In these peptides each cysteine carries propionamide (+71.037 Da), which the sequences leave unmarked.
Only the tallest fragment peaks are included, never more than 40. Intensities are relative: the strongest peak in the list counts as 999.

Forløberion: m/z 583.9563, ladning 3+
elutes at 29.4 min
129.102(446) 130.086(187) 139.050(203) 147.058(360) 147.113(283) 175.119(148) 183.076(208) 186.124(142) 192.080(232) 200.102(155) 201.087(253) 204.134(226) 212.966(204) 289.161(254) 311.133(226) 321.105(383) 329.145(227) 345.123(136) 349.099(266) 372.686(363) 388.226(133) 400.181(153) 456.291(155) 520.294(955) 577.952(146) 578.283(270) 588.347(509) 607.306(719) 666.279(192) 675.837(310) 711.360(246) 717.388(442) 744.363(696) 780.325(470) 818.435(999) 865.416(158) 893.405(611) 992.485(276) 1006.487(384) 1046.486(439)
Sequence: [Formyl]-ATQAHENIIHSSGATGK (confidence 85%)
Modified residues: formylation on the N-terminus
Formula: C72H116N24O27
Precursor error: +1.7 ppm
Explained intensity: 54%
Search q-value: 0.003
Protein: Zeta-crystallin (CRYZ, O97764)
Residues the ladder does not order: A1-T2, H5-E6, S11-T15
Assignments: y1-H2O 129.102 | y1-NH3 130.086 | y1 147.113 | b2-H2O 183.076 | y2-H2O 186.124 | QA internal 200.102 | b2 201.087 | y2 204.134 | b3-H2O 311.133 | b3 329.145 | y8++ 372.686 | b4 400.181 | parent-H2O+++ 577.952 | parent-NH3+++ 578.283 | y7 607.306 | b6 666.279 | y13++ 675.837 | y14++ 711.360 | y8 744.363 | b7 780.325 | a8 865.416 | b8 893.405 | b9 1006.487

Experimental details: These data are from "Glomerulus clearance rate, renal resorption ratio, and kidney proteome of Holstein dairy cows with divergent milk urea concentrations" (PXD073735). Sample organism: Bos taurus. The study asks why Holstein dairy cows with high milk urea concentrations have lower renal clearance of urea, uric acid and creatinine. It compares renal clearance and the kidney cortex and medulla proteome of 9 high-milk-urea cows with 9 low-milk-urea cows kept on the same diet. Experimental condition: strain: German Holstein; material: kidney cortex and medulla; medium: total mixed ration, 15% crude protein. Proteins were digested with trypsin. The mass spectrometer was Q Exactive HF.